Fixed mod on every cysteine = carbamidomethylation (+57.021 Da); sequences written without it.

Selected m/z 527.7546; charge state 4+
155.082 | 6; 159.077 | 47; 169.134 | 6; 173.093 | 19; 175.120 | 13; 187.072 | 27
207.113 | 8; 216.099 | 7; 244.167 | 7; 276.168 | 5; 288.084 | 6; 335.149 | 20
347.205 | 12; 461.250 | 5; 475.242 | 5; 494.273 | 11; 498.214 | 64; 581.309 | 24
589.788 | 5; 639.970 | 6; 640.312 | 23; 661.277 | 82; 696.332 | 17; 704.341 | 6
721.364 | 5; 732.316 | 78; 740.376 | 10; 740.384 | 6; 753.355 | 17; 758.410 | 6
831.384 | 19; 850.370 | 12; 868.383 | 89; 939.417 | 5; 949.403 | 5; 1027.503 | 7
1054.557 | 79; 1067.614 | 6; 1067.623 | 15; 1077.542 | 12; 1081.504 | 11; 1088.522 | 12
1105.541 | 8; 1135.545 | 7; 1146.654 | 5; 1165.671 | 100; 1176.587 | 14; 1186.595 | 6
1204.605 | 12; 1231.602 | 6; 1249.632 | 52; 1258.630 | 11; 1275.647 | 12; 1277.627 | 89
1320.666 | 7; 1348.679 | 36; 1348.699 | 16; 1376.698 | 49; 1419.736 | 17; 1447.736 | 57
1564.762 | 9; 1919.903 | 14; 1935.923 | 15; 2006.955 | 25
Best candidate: TAQEHDKRDPVVAYYCR
Estimated confidence: 99%
Other possibilities: none
Mass error: -0.6 ppm
Matched intensity: 46%
Bonds covered: 10 of 16
Protein match: Vacuolar protein sorting-associated protein VTA1 homolog (VTA1, Q9NP79)
Protein positions: 23-39
Species: Homo sapiens
Neutral mass: 2106.989 Da
Order not shown by the fragments: Q3-D9
Explained peaks: b11 = 1277.627, y4 = 661.277, y5 = 732.316, y3 = 498.214, b13 = 1447.736, a11 = 1249.632, b12 = 1376.698, y16 = 2006.955, y2 = 335.149, b2 = 173.093, y6 = 831.384, a13 = 1419.736, a12 = 1348.699, y15 = 1935.923, y1 = 175.120, b9 = 1081.504, y8 = 1027.503, b2-H2O = 155.082, b10²⁺ = 589.788

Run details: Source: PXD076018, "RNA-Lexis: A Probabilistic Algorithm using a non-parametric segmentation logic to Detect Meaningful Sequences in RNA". Organism(s): Homo sapiens. The study presents a statistical segmentation method to find variable-length functional sequence motifs in long non-coding RNAs. Mass spectrometry was used to identify proteins bound in RNA pull-down assays with GC-rich motifs of the lncRNA SNHG14. Six pull-down samples were run. Proteolytic enzyme: trypsin. Spectrometer: Orbitrap Exploris 480. Fragments with a clear isotope pattern were recalculated as singly charged ions.